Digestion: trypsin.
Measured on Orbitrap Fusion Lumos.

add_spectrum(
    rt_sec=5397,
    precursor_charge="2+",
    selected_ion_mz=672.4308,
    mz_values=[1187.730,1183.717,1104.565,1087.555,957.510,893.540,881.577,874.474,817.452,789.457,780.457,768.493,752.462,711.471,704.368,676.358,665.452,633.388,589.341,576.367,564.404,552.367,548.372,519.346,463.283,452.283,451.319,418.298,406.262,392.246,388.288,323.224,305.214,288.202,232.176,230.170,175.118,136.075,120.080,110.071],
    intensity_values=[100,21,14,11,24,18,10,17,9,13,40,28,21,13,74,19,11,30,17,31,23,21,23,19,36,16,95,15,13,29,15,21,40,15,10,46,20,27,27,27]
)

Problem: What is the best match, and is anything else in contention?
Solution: (tmtpro)-SALGFIK(tmtpro)
Estimated probability: 0.95

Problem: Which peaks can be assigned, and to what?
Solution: 120.080 -> immonium F; 305.214 -> cleaved tag; 392.246 -> b1; 451.319 -> y1; 463.283 -> b2; 548.372 -> a3; 564.404 -> y2; 576.367 -> b3; 633.388 -> b4; 711.471 -> y3; 752.462 -> a5; 768.493 -> y4; 780.457 -> b5; 881.577 -> y5; 893.540 -> b6

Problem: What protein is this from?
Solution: RRP12-like protein (Rrp12, Q6P5B0), residues 962 to 968 (shared; other genes: 1).

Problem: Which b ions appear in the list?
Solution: b1, b2, b3, b4, b5 and b6.